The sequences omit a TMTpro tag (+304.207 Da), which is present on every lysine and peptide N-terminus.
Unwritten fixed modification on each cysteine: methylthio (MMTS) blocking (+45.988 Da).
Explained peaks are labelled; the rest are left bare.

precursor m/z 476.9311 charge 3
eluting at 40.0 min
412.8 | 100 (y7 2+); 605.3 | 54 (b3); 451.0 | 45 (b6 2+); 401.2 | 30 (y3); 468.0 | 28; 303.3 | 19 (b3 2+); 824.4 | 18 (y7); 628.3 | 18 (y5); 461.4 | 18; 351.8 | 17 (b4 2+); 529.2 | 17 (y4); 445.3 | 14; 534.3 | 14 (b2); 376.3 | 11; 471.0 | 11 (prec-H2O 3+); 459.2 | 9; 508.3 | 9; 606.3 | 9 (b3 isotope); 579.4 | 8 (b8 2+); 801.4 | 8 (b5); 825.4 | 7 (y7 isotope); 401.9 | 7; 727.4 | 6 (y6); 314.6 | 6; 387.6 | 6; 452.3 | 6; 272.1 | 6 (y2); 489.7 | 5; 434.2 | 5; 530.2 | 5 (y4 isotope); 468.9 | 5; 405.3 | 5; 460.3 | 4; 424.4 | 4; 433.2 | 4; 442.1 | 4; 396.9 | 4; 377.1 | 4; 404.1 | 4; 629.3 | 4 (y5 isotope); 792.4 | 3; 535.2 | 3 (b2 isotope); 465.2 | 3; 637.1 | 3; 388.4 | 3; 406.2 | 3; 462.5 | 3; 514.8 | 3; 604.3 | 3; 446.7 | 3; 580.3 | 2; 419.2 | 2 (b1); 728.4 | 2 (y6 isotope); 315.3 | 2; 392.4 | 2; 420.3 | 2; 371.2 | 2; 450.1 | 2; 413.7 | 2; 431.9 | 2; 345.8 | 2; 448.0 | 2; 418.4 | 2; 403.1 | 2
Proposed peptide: NDAPVVQEPR
Probability: 0.99
Precursor mass error: +1.5 ppm; Matched intensity: 66%; Backbone bonds with an ion: 8 of 9; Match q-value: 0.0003; Observed mass: 1427.771 Da

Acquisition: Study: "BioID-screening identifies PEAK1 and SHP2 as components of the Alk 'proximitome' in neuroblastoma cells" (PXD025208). The origin of the sample is Homo sapiens. Recorded for this sample: strain: neuroblastoma cell line expressing inducible ALK-BirA*; material: cells; extract: streptavidin pull-down of biotinylated proteins. Enzyme: trypsin. Acquired on Orbitrap Fusion Lumos with CID. Expect fragment mass errors of up to 0.5 m/z.